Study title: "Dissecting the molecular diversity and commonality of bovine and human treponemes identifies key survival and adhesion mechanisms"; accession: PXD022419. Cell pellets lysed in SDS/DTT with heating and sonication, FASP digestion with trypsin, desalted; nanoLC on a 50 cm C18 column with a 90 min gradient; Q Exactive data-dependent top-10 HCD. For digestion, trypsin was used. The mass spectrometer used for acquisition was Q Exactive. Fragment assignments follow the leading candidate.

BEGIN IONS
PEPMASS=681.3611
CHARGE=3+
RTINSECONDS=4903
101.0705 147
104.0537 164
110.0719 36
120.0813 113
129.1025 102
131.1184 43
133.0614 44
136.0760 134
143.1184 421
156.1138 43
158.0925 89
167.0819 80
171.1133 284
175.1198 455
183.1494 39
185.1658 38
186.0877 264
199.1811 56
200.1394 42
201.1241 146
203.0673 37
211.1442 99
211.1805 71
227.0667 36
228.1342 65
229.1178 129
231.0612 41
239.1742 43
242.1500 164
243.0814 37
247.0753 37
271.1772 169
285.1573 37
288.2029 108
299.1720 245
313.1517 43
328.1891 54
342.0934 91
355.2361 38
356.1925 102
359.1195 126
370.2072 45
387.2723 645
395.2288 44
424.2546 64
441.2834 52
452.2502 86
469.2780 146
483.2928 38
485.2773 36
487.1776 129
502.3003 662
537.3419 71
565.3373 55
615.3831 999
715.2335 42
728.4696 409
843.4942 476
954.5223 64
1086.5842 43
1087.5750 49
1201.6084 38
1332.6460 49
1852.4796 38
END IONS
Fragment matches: 175.1198 y1 +R; 288.2029 y2 +L; 387.2723 y3 +V; 502.3003 y4 +D; 615.3831 y5 +I; 728.4696 y6 +I; 843.4942 y7 +D; 1086.5842 y9 +DQ; 1201.6084 y10 +D; 1332.6460 y11 +M; 171.1133 b2 +AV; 242.1500 b3 +A; 356.1925 b4 +N; 469.2780 b5 +L; 158.0925 y1-17; 271.1772 y2-17; 485.2773 y4-17; 954.5223 y8-17; 452.2502 b5-17; 565.3373 b6-17; 143.1184 a2; 441.2834 a5; 186.0877 internal AN; 200.1394 internal NL-28; 201.1241 internal DI-28; 203.0673 internal DD-28; 228.1342 internal NL; 229.1178 internal DI; 231.0612 internal DD; 247.0753 internal MD; 285.1573 internal VAN; 299.1720 internal ANL; 328.1891 internal IDV; 355.2361 internal LLQ; 359.1195 internal DDQ; 101.0705 immonium Q; 104.0537 immonium M
Candidates:
#1 AVANLLQMDDQDIIDVLR - 99%
Mods: none; Molecular formula: C87H148N24O30S; Theoretical neutral mass: 2041.0514 Da; Explained intensity: 81%; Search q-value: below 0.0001; Protein match: Flagellar protein FlbB (HMPREF9195_02291, A0AA87NQR6); Location: 148-165; Precursor neutral mass: 2041.061 Da; Order not fixed by the main ion series: A1-V2, L6-Q7, D10-Q11